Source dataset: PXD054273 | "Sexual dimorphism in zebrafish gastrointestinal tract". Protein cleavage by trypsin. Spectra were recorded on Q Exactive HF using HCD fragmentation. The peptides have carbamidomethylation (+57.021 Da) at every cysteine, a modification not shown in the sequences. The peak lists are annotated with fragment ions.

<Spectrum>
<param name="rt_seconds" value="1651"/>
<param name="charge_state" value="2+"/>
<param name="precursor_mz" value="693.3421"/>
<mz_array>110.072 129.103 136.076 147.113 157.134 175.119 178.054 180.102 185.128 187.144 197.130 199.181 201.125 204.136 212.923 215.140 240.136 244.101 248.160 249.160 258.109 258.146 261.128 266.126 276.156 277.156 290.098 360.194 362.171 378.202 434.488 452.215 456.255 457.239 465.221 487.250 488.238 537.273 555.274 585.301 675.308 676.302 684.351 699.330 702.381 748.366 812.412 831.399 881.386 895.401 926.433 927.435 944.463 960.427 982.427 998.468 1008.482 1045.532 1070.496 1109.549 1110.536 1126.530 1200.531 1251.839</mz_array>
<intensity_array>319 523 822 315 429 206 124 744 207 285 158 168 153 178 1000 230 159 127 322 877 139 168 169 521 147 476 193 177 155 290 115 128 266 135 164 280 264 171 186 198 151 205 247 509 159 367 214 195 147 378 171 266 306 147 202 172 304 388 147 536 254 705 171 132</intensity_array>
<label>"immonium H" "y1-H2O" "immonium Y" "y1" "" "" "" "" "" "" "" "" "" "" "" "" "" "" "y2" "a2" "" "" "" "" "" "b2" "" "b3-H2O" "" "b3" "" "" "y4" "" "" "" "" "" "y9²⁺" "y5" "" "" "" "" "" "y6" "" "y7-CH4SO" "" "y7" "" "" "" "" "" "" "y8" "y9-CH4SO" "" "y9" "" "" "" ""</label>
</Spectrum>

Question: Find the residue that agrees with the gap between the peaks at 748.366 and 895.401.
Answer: Gap: 147.035 | Match: methionine (M) with oxidation | Residue mass: 147.035

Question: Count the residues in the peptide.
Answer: 11 residues.

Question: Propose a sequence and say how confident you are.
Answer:
#1 LYTLM(+15.99)YEAHTK, probability 99%

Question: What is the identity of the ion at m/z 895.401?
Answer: m/z 895.401 is y7: the last 7 residues (MYEAHTK), charge 1+.

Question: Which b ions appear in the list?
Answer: b2 and b3.